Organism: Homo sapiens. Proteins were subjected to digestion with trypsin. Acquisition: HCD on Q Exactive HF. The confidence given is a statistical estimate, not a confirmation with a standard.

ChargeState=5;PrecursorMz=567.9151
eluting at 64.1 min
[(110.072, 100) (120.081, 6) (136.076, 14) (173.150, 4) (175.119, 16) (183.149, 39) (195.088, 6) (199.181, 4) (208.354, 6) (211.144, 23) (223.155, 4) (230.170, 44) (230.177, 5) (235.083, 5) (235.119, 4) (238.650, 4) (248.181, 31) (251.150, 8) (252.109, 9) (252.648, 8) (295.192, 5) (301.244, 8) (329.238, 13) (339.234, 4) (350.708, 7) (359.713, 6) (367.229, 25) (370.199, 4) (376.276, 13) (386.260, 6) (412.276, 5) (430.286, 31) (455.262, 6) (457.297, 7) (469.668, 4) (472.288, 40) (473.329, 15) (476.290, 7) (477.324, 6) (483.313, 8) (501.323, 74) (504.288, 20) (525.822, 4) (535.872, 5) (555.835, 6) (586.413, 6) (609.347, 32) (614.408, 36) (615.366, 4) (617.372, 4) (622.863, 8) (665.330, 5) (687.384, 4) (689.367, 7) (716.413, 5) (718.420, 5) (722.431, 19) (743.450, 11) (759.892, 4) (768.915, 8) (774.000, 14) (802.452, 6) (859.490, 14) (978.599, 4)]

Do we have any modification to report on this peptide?
Yes, as follows: a TMT 6/10/11-plex tag on the N-terminus.

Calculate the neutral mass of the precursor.
A neutral mass of 2834.539 Da follows from (m/z − 1.00728) × 5.

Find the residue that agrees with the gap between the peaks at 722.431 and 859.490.
Taking the difference yields 137.059, in agreement with histidine (H), residue mass 137.059.

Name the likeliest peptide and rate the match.
[TMT6plex]-VTAIEPIINHGGASASTQHLHPSLR [secure, 99%]

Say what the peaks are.
- 110.072: Imm-H
- 175.119: y1
- 183.149: internal-PI-28
- 195.088: internal-HG
- 211.144: internal-PI
- 223.155: internal-HL-28
- 230.170: whole tag
- 235.119: internal-HP
- 251.150: internal-HL
- 252.109: internal-NH
- 301.244: a1
- 329.238: b1
- 412.276: b2-18
- 430.286: b2
- 455.262: y4-17
- 472.288: y4
- 473.329: a3
- 483.313: b3-18
- 501.323: b3
- 586.413: a4
- 609.347: y5
- 614.408: b4
- 716.413: b12(2+)
- 722.431: y6
- 743.450: b5
- 759.892: y15(2+)
- 859.490: y7

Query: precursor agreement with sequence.
Calculation gives m/z 567.9144, hence an error of +1.3 ppm.

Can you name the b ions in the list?
b1, b2, b3, b4, b5 and b12.

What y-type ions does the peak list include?
y1, y4, y5, y6, y7 and y15.

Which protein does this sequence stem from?
Protein ELYS (AHCTF1, Q8WYP5), residues 126 to 150.